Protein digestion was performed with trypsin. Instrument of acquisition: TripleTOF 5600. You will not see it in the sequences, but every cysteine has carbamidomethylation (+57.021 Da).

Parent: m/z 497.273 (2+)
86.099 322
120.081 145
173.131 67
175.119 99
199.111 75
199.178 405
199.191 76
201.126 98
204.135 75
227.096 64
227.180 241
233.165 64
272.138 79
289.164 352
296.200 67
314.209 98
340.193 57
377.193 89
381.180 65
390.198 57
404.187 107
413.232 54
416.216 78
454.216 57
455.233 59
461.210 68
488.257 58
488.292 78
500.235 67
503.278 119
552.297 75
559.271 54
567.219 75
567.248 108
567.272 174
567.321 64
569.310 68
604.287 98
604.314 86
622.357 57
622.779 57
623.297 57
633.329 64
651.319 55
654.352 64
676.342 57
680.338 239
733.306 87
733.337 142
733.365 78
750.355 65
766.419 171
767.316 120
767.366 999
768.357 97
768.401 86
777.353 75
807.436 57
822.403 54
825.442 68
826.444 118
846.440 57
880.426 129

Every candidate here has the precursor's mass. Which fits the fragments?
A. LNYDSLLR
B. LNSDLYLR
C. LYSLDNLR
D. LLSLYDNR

D, namely LLSLYDNR.

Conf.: 0.99
Peak assignments: 86.099 = Imm-L/I; 175.119 = y1+; 199.178 = a2+; 272.138 = y2-NH3+; 289.164 = y2+; 296.200 = b3-H2O+; 314.209 = b3+; 404.187 = y3+; 488.257 = parent-H2O++; 567.248 = y4+; 680.338 = y5+; 750.355 = y6-NH3+; 767.366 = y6+